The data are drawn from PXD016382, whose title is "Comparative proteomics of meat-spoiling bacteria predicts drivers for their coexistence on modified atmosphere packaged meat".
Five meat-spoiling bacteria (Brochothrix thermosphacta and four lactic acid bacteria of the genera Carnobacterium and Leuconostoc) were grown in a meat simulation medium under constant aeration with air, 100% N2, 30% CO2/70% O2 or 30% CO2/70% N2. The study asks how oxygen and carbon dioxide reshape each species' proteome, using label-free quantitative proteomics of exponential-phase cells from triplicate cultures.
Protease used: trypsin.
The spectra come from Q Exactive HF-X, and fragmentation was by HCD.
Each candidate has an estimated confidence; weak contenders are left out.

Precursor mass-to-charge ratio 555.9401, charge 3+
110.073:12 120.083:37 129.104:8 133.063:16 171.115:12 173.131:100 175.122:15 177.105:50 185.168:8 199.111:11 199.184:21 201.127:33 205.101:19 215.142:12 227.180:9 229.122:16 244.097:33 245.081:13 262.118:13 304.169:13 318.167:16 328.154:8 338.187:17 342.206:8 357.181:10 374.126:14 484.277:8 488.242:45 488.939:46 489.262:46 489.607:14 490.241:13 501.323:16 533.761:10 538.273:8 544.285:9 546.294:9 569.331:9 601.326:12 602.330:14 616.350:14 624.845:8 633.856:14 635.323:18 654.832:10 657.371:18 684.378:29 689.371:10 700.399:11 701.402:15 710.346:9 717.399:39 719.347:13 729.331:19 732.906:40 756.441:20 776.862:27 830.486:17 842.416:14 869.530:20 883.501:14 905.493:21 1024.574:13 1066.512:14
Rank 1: IDEEISHIFS[+27.9949]EYR (prob. 0.85)
Elemental formula: C74H108N18O26; Error: +18.1 ppm; Bonds covered: 8 of 12; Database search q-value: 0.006; Neutral mass: 1664.798 Da; Stretches of unproven order: E3-I5, F9-E11
Labelled peaks:
- y1, 175.122
- y2, 338.187
- y5, 729.331
- y6, 842.416
- y7(2+), 490.241
- y8, 1066.512
- y8(2+), 533.761
- y11(2+), 719.347
- y12(2+), 776.862
- b2, 229.122
- y11-H2O(2+), 710.346
- a2, 201.127
- imm(H), 110.073
- imm(F), 120.083